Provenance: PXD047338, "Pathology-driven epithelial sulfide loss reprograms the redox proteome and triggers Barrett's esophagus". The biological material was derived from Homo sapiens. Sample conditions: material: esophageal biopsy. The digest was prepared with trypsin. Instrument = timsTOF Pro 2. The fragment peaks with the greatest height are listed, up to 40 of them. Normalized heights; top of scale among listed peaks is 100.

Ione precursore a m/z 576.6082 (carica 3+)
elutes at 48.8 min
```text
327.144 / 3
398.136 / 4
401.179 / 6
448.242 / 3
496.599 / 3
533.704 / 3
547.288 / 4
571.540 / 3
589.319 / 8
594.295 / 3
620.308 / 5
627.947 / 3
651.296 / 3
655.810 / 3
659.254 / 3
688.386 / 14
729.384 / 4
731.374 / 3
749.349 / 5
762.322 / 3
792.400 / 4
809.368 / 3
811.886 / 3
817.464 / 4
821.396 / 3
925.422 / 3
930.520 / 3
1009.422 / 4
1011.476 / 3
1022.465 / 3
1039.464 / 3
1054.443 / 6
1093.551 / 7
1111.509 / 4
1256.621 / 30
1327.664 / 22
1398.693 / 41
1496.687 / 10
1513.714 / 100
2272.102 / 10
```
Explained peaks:
589.319 → y5
688.386 → y6 +V
930.520 → y8 +NK
1093.551 → y9 +M[+31.9898]
547.288 → y9^2
1256.621 → y10 +Y
1327.664 → y11 +A
1398.693 → y12 +A
1513.714 → y13 +D
620.308 → y10-17^2
655.810 → y11-17^2
1496.687 → y13-17
398.136 → internal AYM[+31.9898]
ID: DVDAAYM[+31.9898]NKVELEAK, 0.90
Share of listed intensity explained: 72% | Cleavages seen: 8 of 14 | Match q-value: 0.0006 | Observed mass: 1726.803 Da